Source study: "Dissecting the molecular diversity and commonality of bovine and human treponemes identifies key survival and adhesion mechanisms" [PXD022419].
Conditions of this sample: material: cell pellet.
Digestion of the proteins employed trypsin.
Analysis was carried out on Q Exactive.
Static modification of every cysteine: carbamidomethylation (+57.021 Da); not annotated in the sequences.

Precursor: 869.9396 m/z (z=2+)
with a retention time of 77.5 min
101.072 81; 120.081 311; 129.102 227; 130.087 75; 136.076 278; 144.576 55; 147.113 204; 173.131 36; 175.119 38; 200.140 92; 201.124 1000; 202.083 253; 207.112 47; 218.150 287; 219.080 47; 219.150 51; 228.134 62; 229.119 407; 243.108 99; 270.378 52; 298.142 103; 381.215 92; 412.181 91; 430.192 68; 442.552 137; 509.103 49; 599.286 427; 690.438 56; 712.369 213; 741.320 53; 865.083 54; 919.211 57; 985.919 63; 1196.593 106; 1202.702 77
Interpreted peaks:
y1	147.113
y2	218.150
y3	381.215
y5	599.286
y6	712.369
y10	1196.593
b2	229.119
b4	430.192
y1-H2O	129.102
y1-NH3	130.087
y2-H2O	200.140
b3-H2O	298.142
b4-H2O	412.181
a2	201.124
int SN	202.083
int SM	219.080
int NI	228.134
int NQ	243.108
imm Q	101.072
imm Y	136.076
Ranking:
- DISNIENQIISMYAK - 99%
PTMs: none; Calculated mass: 1737.8607 Da; Precursor error: +2.2 ppm; Intensity explained: 79%; Backbone bonds with an ion: 8 of 14; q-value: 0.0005; Measured neutral mass: 1737.865 Da; Order not fixed by the main ion series: D1-I2, S3-N4, E6-I9, S11-M12